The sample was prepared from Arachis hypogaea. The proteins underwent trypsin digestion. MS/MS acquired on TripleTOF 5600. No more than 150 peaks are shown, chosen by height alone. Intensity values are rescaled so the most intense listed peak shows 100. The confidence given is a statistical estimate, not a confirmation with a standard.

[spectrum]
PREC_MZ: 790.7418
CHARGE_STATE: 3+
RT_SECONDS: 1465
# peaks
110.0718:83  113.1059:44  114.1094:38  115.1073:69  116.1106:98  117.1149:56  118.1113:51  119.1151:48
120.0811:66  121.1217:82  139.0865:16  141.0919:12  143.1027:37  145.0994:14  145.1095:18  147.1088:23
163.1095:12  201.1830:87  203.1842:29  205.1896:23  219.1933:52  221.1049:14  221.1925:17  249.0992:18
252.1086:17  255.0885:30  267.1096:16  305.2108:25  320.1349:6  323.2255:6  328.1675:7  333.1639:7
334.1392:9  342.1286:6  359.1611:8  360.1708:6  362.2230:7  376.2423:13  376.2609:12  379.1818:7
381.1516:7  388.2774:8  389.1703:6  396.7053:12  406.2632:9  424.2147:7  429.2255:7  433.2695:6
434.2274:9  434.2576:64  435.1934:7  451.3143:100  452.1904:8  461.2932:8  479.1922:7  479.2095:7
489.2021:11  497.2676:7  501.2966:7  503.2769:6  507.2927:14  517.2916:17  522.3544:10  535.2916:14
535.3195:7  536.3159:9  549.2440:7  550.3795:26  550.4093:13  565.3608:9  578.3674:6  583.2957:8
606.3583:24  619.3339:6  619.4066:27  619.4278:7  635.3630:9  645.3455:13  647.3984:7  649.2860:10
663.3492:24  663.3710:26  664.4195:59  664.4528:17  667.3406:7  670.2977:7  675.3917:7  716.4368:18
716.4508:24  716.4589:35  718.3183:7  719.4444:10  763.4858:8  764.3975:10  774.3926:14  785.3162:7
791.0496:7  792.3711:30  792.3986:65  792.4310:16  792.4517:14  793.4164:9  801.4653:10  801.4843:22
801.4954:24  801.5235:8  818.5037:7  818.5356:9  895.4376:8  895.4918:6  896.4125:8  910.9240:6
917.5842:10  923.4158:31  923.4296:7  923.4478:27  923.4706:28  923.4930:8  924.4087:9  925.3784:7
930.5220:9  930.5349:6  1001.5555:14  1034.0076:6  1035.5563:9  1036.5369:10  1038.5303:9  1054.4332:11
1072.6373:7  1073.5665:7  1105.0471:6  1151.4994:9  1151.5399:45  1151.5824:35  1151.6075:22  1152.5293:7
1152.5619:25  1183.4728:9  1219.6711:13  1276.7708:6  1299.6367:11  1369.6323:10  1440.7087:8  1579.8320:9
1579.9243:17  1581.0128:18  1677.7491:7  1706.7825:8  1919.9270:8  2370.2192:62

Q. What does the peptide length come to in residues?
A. 15 residues.

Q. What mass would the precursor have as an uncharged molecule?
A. Applying (m/z − 1.00728) × 3 yields 2369.204 Da.

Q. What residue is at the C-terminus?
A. Lysine, K.

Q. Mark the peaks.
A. 451.3143: y1 +K(itraq8) | 550.3795: y2 +V | 664.4195: y3 +N | 801.4843: y4 +H | 930.5220: y5 +E | 1001.5555: y6 +A | 1219.6711: y8 +FA | 434.2576: b1 +(itraq8)-E | 535.2916: b2 +T | 663.3710: b3 +Q | 792.3986: b4 +E | 923.4478: b5 +M | 1036.5369: b6 +I | 1151.5399: b7 +D | 1369.6323: b9 +FA | 1440.7087: b10 +A | 1706.7825: b12 +EH | 910.9240: b13++ +N | 1919.9270: b14 +V | 647.3984: y3-NH3 | 517.2916: b2-H2O | 645.3455: b3-H2O | 774.3926: b4-H2O | 406.2632: a1 | 635.3630: a3 | 2370.2192: p | 334.1392: int DFA | 381.1516: int EHN | 489.2021: int EMID | 110.0718: imm H | 305.2108: cleaved tag | 113.1059: tag reporter | 114.1094: tag reporter | 115.1073: tag reporter | 116.1106: tag reporter | 117.1149: tag reporter | 118.1113: tag reporter | 119.1151: tag reporter | 121.1217: tag reporter

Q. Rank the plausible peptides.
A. (itraq8)-ETQEMIDFAAEHNVK(itraq8) (prob. 99%)

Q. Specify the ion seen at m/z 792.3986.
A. Ion: b4. m/z: 792.3986. Corresponds to the first 4 residues (ETQE), charge 1+.

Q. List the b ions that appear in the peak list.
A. b1, b2, b3, b4, b5, b6, b7, b9, b10, b12, b13 and b14.